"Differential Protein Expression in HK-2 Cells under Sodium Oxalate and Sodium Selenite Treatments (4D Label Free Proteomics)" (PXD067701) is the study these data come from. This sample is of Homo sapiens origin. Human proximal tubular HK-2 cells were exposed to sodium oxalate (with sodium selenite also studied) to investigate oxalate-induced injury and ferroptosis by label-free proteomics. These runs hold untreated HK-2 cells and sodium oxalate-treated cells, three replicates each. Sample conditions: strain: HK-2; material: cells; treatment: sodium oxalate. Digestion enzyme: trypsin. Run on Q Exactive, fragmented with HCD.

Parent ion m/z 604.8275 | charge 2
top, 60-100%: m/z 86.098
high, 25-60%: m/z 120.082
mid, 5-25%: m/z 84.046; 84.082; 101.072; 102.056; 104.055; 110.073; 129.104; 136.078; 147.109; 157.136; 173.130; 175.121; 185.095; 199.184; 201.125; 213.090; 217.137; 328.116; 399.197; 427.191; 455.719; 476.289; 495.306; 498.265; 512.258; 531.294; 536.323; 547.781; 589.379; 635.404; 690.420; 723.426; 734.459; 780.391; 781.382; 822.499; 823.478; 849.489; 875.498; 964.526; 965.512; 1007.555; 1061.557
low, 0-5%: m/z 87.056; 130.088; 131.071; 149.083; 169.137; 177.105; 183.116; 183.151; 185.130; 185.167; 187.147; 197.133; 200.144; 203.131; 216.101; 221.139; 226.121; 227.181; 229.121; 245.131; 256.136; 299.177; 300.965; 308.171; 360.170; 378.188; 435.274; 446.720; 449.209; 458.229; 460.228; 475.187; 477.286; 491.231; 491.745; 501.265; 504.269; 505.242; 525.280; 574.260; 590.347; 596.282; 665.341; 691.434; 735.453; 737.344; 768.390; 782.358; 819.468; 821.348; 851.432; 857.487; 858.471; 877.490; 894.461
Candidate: FPDDVVTFIR (secure, 99%)
Error: +13.8 ppm
Matched intensity: 38%
Bonds covered: 8 of 9
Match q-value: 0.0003
Source protein: Semaphorin-3C (SEMA3C, Q99985)
Residues: 393-402
Neutral mass: 1207.640 Da
Cleavage: one end was not made by the enzyme
Peak identities:
y1: 175.121
y3: 435.274
y4: 536.323
y5: 635.404
y6: 734.459
y7: 849.489
y8: 964.526
y9: 1061.557
y9++: 531.294
b2: 245.131
b4: 475.187
b5: 574.260
a2: 217.137
int PDD: 328.116
immonium L/I: 86.098
immonium F: 120.082